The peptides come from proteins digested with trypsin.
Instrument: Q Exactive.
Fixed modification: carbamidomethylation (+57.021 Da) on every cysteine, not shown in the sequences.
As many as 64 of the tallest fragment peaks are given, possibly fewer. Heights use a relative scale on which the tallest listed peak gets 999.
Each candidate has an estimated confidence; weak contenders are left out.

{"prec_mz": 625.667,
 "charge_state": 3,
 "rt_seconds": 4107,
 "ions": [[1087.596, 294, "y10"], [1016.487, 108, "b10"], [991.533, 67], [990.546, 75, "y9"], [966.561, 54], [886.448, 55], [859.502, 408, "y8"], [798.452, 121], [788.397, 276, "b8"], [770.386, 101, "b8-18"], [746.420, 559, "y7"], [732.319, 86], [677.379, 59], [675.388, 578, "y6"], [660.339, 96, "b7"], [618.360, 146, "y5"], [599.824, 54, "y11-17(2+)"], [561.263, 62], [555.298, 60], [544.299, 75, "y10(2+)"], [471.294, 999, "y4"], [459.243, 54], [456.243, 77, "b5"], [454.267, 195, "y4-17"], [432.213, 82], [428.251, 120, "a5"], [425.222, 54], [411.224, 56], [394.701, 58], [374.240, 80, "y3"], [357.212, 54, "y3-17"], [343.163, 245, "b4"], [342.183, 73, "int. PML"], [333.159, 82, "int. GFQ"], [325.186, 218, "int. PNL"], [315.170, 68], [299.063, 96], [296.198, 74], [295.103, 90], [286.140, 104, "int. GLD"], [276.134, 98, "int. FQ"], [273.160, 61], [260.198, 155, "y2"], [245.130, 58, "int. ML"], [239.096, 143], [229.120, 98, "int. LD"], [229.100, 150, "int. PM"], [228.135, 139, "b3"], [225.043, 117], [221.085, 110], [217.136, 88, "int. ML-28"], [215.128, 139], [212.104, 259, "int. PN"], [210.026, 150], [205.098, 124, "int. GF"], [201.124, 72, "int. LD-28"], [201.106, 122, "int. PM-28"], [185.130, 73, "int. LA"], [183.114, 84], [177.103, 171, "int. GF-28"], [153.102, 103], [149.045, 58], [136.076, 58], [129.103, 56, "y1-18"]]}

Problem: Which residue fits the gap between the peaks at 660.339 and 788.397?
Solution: Gap 128.058: glutamine (Q), residue mass 128.059.

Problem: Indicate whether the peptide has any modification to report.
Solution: No, there is none to report.

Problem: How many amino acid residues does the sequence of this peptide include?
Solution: 18 amino acid residues.

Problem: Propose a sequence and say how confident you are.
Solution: GGLDLGFQPMLAGFPNLK
Reliability: 99%
Could also be: n/a